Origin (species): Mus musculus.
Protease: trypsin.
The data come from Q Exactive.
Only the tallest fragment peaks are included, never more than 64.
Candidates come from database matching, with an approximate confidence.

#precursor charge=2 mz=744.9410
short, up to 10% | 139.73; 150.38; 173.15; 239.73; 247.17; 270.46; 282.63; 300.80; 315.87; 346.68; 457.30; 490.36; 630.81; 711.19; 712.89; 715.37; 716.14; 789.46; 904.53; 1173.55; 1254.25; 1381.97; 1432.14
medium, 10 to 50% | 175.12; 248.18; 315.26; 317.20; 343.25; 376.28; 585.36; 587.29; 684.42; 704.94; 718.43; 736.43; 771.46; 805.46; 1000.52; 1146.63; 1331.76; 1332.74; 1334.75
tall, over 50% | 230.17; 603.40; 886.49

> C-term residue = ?
It is lysine (K).

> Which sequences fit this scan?
[+229.1629]-LNQVSN[+0.9840]NIK[+229.1629]
Certainty: 99%
Other contenders: -

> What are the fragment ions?
whole tag = 230.17; a1 = 315.26; b1 = 343.25; y1 = 376.28; b2 = 457.30; b3 = 585.36; y3 = 603.40; b4 = 684.42; y4 = 718.43; parent-NH3 2+ = 736.43; b5 = 771.46; y5 = 805.46; b6 = 886.49; y6 = 904.53; b7 = 1000.52; y8 = 1146.63